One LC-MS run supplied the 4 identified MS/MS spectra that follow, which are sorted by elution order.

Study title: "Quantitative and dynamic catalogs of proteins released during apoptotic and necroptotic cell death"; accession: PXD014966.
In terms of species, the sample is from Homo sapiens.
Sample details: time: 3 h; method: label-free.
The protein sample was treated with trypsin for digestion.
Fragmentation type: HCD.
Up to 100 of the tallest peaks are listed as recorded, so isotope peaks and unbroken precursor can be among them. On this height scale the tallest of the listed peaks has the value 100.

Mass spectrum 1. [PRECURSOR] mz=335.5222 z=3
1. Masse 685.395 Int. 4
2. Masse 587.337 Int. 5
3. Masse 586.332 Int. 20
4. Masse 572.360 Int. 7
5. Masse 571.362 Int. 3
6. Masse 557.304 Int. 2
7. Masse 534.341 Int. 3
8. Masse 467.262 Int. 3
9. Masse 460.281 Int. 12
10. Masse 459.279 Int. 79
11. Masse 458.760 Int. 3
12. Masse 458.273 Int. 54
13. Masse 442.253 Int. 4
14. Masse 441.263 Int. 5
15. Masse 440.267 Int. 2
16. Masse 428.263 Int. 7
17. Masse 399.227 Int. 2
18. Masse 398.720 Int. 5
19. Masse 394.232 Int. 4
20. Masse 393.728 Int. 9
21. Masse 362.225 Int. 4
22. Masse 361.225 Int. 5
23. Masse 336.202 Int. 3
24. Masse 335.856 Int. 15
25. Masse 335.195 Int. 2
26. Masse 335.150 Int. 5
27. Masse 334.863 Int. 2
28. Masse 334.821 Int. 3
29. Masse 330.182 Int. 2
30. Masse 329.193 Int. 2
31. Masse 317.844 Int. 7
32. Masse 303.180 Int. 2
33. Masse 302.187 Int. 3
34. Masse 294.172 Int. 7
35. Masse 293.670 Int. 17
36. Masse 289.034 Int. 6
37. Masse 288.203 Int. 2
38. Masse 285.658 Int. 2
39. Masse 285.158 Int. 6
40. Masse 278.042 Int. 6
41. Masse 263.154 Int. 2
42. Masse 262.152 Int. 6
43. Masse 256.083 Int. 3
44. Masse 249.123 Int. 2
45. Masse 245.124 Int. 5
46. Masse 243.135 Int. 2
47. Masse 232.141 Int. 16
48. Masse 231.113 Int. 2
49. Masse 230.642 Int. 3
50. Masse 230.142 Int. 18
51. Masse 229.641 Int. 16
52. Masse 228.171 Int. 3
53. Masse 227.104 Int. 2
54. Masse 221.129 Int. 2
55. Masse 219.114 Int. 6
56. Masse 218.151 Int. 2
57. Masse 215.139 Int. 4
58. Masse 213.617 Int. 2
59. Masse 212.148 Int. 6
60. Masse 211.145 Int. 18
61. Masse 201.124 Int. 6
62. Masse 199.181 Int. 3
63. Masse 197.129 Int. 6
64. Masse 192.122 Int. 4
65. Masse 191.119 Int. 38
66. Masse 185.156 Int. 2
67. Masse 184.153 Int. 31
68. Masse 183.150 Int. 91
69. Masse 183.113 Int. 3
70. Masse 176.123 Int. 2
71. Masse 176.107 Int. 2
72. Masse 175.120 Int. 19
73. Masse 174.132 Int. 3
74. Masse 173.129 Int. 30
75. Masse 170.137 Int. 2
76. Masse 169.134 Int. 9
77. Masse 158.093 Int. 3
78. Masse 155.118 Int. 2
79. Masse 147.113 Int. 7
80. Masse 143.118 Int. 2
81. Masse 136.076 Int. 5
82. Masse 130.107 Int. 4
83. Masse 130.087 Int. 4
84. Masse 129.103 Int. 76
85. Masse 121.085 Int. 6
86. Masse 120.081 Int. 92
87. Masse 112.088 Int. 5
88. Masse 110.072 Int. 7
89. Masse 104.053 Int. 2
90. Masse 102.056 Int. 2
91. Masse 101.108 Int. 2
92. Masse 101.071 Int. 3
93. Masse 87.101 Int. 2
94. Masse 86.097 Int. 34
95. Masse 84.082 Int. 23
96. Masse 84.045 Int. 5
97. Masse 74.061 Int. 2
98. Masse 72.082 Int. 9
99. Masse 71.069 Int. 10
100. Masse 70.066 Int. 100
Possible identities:
  AFTVKPEGR - firm
Peak annotations:
- 175.120: y1
- 232.141: y2
- 586.332: y5
- 293.670: y5++
- 685.395: y6
- 393.728: y7++
- 467.262: y8++
- 219.114: b2
- 158.093: y1-NH3
- 285.158: y5-NH3++
- 191.119: a2
- 70.066: immonium P
- 72.082: immonium V
- 74.061: immonium T
- 84.045: immonium E-H2O
- 84.082: immonium K-NH3
- 101.108: immonium K
- 102.056: immonium E
- 112.088: immonium R-NH3
- 120.081: immonium F
- 71.069: immonium P 13C
- 121.085: immonium F 13C
- 176.123: y1 13C
- 192.122: a2 13C
- 285.658: y5-NH3++ 13C
- 294.172: y5++ 13C
- 394.232: y7++ 13C
- 587.337: y5 13C

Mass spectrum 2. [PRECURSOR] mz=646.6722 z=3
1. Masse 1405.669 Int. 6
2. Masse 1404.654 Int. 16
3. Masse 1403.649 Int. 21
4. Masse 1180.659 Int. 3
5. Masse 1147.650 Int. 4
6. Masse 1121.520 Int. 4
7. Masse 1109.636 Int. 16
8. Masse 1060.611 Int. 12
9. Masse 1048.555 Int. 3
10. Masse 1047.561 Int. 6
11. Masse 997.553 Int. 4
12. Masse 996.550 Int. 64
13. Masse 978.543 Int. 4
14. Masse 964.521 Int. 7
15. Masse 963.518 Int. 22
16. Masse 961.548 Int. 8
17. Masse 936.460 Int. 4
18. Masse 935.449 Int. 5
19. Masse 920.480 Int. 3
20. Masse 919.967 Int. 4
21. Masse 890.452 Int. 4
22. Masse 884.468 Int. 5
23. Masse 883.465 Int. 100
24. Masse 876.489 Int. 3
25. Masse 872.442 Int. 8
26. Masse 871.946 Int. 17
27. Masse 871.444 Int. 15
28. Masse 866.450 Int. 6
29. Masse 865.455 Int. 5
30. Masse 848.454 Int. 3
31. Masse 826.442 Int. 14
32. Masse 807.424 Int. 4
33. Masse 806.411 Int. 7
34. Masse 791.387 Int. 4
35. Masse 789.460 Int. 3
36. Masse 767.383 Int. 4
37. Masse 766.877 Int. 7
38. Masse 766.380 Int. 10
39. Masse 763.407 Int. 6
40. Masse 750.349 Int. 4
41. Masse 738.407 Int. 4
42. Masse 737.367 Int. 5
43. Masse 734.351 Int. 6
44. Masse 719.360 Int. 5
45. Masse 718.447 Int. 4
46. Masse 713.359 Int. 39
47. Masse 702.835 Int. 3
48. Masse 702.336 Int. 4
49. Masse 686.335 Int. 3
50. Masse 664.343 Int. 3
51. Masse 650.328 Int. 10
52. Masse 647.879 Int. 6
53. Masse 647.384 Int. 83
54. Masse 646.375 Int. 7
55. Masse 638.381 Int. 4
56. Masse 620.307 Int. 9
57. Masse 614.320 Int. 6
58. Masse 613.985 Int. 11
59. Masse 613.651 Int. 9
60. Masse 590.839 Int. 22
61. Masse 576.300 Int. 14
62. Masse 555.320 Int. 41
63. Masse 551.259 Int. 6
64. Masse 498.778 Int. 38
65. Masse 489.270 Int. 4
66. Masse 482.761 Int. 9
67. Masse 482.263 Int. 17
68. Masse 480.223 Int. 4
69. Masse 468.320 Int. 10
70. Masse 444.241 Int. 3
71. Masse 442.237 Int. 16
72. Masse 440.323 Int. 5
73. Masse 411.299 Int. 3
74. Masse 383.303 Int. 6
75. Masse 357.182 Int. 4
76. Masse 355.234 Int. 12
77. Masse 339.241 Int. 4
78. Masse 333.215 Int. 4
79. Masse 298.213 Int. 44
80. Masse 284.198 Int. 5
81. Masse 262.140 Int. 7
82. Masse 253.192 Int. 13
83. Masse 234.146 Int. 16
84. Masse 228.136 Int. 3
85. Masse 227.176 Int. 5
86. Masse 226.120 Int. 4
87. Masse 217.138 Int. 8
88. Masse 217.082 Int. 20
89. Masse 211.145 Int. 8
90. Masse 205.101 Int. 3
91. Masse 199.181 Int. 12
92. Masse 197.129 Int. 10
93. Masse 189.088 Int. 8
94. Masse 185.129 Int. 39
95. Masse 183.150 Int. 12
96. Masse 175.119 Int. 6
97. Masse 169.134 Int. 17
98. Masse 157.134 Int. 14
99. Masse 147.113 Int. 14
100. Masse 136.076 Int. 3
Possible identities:
  VPPIKPNAGEESVMNLDK - good
Peak annotations:
- 147.113: y1
- 262.140: y2
- 489.270: y4
- 620.307: y5
- 806.411: y7
- 935.449: y8
- 1121.520: y10
- 1403.649: y13
- 702.336: y13++
- 766.380: y14++
- 871.444: y16++
- 919.967: y17++
- 613.651: y17+++
- 197.129: b2
- 169.134: a2
- 613.985: y17+++ 13C
- 614.320: y17+++ 13C2
- 702.835: y13++ 13C
- 766.877: y14++ 13C
- 767.383: y14++ 13C2
- 871.946: y16++ 13C
- 872.442: y16++ 13C2
- 936.460: y8 13C
- 1404.654: y13 13C
Likely also present: LAILGIHNEVSK [z=2] - b2 185.129, y2 234.146, b3 298.213, y3 333.215, b4 411.299, b5 468.320, y5 576.300, y6 713.359, y7 826.442, y8 883.465, b9 961.548, y9 996.550, b10 1060.611, y10 1109.636, b11 1147.650

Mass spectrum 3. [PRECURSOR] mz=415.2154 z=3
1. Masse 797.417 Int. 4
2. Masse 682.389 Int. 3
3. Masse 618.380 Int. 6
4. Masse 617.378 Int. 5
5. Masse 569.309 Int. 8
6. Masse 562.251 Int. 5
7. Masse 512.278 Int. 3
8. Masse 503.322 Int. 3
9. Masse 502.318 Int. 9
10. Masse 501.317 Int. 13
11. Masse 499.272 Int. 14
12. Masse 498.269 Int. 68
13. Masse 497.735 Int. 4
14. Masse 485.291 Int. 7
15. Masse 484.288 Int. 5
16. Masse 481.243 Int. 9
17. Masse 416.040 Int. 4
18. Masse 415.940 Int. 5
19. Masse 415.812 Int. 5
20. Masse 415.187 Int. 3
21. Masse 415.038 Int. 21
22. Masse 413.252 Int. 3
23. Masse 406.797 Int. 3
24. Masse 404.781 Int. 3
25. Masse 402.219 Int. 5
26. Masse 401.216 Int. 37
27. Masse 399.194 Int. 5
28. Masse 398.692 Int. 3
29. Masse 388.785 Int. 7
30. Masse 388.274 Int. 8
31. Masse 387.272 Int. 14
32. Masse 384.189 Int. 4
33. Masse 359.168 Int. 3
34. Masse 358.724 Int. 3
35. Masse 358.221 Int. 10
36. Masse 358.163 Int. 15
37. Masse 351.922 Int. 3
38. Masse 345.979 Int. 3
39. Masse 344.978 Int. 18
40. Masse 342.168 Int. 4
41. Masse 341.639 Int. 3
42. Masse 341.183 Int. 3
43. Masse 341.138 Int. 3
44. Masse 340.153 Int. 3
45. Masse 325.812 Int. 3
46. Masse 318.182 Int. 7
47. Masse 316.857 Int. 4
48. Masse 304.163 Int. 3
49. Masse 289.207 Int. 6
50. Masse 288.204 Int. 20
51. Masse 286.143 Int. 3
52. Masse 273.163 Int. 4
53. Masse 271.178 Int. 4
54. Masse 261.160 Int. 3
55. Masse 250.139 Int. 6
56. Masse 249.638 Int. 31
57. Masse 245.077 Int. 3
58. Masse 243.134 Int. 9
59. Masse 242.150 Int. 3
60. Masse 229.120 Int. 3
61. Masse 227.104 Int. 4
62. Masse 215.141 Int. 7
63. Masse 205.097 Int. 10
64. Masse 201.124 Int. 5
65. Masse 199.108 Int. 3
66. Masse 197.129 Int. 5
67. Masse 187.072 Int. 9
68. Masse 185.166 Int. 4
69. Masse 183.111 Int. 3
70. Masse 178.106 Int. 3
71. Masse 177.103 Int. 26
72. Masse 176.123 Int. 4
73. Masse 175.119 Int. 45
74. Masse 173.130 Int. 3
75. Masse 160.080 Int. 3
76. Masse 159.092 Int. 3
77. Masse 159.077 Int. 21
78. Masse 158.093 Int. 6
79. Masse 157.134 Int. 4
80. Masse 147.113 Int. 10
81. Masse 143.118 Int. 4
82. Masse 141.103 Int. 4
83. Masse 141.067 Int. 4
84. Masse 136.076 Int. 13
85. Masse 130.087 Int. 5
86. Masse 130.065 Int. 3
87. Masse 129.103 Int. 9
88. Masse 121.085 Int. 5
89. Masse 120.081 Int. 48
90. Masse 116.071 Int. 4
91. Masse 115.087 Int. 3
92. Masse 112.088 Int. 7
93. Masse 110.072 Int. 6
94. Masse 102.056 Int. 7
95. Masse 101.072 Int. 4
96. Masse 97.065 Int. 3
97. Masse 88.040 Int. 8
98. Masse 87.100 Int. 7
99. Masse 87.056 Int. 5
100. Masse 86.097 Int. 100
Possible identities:
  GFLEDLAPPER - firm
Peak annotations:
- 175.119: y1
- 304.163: y2
- 401.216: y3
- 498.269: y4
- 249.638: y4++
- 569.309: y5
- 682.389: y6
- 797.417: y7
- 205.097: b2
- 318.182: b3
- 562.251: b5
- 158.093: y1-NH3
- 384.189: y3-NH3
- 481.243: y4-NH3
- 177.103: a2
- 199.108: internal-PE-CO
- 201.124: internal-DL-CO
- 215.141: internal-LE-CO
- 227.104: internal-PE
- 229.120: internal-DL
- 243.134: internal-LE
- 245.077: internal-ED
- 261.160: internal-FL
- 340.153: internal-LED-H2O
- 358.163: internal-LED
- 86.097: immonium L/I
- 88.040: immonium D
- 102.056: immonium E
- 112.088: immonium R-NH3
- 120.081: immonium F
- 87.100: immonium L/I 13C
- 121.085: immonium F 13C
- 176.123: y1 13C
- 178.106: a2 13C
- 250.139: y4++ 13C
- 359.168: internal-LED 13C
- 402.219: y3 13C
- 499.272: y4 13C

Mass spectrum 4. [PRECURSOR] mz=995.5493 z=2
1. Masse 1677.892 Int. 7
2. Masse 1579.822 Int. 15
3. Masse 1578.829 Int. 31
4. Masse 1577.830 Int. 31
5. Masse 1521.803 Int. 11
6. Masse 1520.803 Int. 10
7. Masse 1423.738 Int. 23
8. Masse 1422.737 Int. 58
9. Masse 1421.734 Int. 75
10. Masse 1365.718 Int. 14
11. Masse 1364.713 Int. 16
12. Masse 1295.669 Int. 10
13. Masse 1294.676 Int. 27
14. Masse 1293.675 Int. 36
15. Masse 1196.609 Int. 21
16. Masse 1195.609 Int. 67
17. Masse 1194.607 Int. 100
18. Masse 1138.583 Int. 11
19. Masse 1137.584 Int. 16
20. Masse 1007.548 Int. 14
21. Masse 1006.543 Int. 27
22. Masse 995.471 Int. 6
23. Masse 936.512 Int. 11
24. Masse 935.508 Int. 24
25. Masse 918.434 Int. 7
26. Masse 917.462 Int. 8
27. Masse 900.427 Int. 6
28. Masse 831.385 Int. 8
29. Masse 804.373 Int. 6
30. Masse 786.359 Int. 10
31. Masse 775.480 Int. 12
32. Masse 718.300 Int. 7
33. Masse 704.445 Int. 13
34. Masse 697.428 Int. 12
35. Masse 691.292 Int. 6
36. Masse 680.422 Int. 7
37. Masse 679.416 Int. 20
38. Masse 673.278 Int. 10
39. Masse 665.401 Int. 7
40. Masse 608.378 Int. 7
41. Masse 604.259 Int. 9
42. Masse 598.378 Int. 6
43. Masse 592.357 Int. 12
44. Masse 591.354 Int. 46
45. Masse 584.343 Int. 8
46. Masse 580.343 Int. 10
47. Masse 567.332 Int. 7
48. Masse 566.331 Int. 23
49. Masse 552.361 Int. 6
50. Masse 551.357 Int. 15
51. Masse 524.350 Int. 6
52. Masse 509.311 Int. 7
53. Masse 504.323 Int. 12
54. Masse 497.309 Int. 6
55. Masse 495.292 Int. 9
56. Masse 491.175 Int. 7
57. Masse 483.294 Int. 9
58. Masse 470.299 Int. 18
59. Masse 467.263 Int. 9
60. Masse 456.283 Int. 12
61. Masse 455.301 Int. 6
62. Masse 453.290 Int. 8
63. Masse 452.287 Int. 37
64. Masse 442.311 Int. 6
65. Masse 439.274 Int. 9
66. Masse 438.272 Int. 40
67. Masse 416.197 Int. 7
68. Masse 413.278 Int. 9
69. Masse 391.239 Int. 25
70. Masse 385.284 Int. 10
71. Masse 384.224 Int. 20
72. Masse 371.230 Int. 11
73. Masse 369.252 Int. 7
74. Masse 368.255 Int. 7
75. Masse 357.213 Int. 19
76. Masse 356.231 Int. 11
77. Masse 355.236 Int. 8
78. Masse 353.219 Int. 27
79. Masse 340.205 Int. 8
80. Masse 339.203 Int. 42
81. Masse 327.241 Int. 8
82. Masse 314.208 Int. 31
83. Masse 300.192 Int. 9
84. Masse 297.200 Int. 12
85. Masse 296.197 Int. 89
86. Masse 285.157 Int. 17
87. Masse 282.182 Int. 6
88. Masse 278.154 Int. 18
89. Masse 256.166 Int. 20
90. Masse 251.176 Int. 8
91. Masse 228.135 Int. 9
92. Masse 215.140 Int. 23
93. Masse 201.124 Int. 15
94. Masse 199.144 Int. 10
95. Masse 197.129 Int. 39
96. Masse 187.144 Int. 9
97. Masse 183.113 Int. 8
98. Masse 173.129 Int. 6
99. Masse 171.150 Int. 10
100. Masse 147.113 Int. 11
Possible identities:
  ITVVGVGAVGMAC(+57.02)AISILMK - firm
Peak annotations:
- 147.113: y1
- 278.154: y2
- 391.239: y3
- 504.323: y4
- 591.354: y5
- 704.445: y6
- 775.480: y7
- 935.508: y8
- 1006.543: y9
- 1137.584: y10
- 1194.607: y11
- 1293.675: y12
- 1364.713: y13
- 1421.734: y14
- 1520.803: y15
- 1577.830: y16
- 215.140: b2
- 314.208: b3
- 413.278: b4
- 470.299: b5
- 697.428: b8
- 197.129: b2-H2O
- 296.197: b3-H2O
- 452.287: b5-H2O
- 551.357: b6-H2O
- 608.378: b7-H2O
- 679.416: b8-H2O
- 187.144: a2
- 385.284: a4
- 171.150: internal-VV-CO
- 173.129: internal-TV-CO
- 183.113: internal-TV-H2O
- 199.144: internal-VV
- 201.124: internal-TV
- 228.135: internal-VGA
- 256.166: internal-VVG
- 282.182: internal-TVV-H2O
- 285.157: internal-GVGA
- 300.192: internal-TVV
- 355.236: internal-VVGV
- 357.213: internal-TVVG
- 416.197: internal-AC(+57.02)AI
- 297.200: b3-H2O 13C
- 453.290: b5-H2O 13C
- 552.361: b6-H2O 13C
- 592.357: y5 13C
- 680.422: b8-H2O 13C
- 936.512: y8 13C
- 1007.548: y9 13C
- 1138.583: y10 13C
- 1195.609: y11 13C
- 1196.609: y11 13C2
- 1294.676: y12 13C
- 1295.669: y12 13C2
- 1365.718: y13 13C
- 1422.737: y14 13C
- 1423.738: y14 13C2
- 1521.803: y15 13C
- 1578.829: y16 13C
- 1579.822: y16 13C2